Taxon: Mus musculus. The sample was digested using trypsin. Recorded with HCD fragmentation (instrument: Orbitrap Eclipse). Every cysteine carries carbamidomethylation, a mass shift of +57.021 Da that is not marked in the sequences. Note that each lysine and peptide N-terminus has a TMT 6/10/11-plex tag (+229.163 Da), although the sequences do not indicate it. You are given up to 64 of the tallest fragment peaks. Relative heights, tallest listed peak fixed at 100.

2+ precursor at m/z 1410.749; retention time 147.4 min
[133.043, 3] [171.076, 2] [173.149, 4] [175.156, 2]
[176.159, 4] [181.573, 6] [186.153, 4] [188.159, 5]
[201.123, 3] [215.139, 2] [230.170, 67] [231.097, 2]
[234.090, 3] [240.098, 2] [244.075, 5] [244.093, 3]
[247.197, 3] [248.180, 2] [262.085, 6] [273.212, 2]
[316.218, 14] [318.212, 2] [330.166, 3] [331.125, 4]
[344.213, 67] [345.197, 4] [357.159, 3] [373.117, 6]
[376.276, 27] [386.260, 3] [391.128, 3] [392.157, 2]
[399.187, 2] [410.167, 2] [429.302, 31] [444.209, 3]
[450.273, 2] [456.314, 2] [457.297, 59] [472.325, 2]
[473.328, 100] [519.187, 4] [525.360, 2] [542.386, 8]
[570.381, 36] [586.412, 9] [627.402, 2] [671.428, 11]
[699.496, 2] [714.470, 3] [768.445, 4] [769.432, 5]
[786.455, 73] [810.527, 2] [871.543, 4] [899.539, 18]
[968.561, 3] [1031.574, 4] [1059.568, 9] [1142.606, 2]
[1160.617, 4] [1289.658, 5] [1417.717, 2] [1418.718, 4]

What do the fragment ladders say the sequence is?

The 2+ precursor ion, m/z 1410.749, has neutral mass 2819.483 Da.

y series read C-terminus first; origin at water plus a proton (19.018):
y1 376.276: +357.258 = K(+229.16)
y2 473.328: +97.052 = P
y3 586.412: +113.084 = L/I
y4 699.496: +113.084 = L/I
From the last y ion up to MH+: 2120.99 = a gap, left open

b series (read from the N-terminus; start 1.007, a proton):
b1 344.213: +343.206 = N with the terminal +229.16
b2 457.297: +113.084 = L/I
b3 570.381: +113.084 = L/I
b4 671.428: +101.047 = T
b5 786.455: +115.027 = D
b6 899.539: +113.084 = L/I
b7 1059.568: +160.029 = C(+57.02)
b8 1160.617: +101.049 = T
b9 1289.658: +129.041 = E
b10 1417.717: +128.059 = Q

The complement of y 699.496 lies 704.28 from b 1417.717: a gap, left open

Reading, N- to C-terminus: NLLTDLCTEQ[gap 704.28]LLPK (unresolved stretches are given as masses). L stands for leucine or isoleucine, which have the same mass.

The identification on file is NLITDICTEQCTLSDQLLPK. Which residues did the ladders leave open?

704.28 Da is C(+57.02)TLSDQ, whose residues add up to 704.280.
The whole peptide comes to 2819.481 Da, against 2819.483 measured.

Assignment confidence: secure
Annotation:
- imm(C(cam)), 133.04
- internal-LS, 201.12
- internal-IT, 215.14
- tag ion, 230.17
- internal-TE, 231.10
- internal-CT-CO, 234.09
- internal-CT-H2O, 244.08
- internal-DQ, 244.09
- internal-CT, 262.09
- a1, 316.22
- internal-ITD, 330.17
- internal-SDQ, 331.13
- b1, 344.21
- internal-CTE-H2O, 373.12
- y1, 376.28
- internal-CTE, 391.13
- a2, 429.30
- internal-LSDQ, 444.21
- b2, 457.30
- y2, 473.33
- internal-CTEQ, 519.19
- a3, 542.39
- b3, 570.38
- y3, 586.41
- b4, 671.43
- y4, 699.50
- b5-H2O, 768.45
- b5-NH3, 769.43
- b5, 786.46
- y5-NH3, 810.53
- a6, 871.54
- b6, 899.54
- a7, 1031.57
- b7, 1059.57
- b8-H2O, 1142.61
- b8, 1160.62
- b9, 1289.66
- b10, 1417.72
- b10 iso1, 1418.72